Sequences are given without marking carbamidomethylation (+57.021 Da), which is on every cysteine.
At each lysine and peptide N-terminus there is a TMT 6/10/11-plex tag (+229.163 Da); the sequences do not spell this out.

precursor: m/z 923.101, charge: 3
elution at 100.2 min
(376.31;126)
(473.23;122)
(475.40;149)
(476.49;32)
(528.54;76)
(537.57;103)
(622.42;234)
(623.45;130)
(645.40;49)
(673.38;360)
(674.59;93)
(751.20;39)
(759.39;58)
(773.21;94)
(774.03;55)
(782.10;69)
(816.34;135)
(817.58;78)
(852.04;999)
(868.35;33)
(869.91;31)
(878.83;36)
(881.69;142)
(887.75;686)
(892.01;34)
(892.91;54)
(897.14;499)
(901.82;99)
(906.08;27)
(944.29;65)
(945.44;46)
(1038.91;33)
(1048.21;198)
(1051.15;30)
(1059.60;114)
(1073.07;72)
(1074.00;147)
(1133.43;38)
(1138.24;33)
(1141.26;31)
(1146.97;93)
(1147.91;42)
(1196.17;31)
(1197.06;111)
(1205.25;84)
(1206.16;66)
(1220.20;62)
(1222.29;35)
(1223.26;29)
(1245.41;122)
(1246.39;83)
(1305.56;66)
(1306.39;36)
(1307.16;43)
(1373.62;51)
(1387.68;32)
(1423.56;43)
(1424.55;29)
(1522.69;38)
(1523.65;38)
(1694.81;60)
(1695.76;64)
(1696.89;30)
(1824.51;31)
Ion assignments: {"y1": 376.31, "y7++": 473.23, "y2": 475.40, "y2 isotope": 476.49, "y8++": 537.57, "y3": 622.42, "a5": 645.40, "b5": 673.38, "y4": 759.39, "y12-H2O++ or y12-NH3++": 773.21, "y5": 816.34, "y6": 887.75, "y16++": 1048.21, "y18++": 1141.26, "b19++": 1146.97, "b9": 1205.25, "b9 isotope": 1206.16, "y20++": 1220.20, "y10": 1245.41, "y10 isotope": 1246.39, "b10": 1423.56, "b10 isotope": 1424.55, "b11": 1522.69, "b11 isotope": 1523.65, "b13": 1694.81, "b13 isotope": 1695.76}
Plausible peptides:
  VGTGEPCCDW[+31.9898]VGDEGAGHFVK - 90%
Molecular formula: C113[13C]8H181N29[15N]2O39S2
Calculated monoisotopic mass: 2766.2783 Da
Matched intensity: 47%
Bonds covered: 14 of 20
Measured neutral mass: 2766.281 Da
Stretches of unproven order: G2-T3, G4-E5, P6-D9, G12-D13

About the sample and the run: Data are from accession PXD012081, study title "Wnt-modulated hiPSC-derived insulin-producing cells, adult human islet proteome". The sample derives from Homo sapiens. Sample details: run type: fraction series; material: hiPSC-derived pancreatic endocrine cells and adult pancreatic islets (mixed in TMT pool); extract: basic pH reversed-phase peptide fraction. Proteins were digested with trypsin. Setup: Orbitrap Fusion, CID. MS2 resolution: low (0.5 m/z tolerance).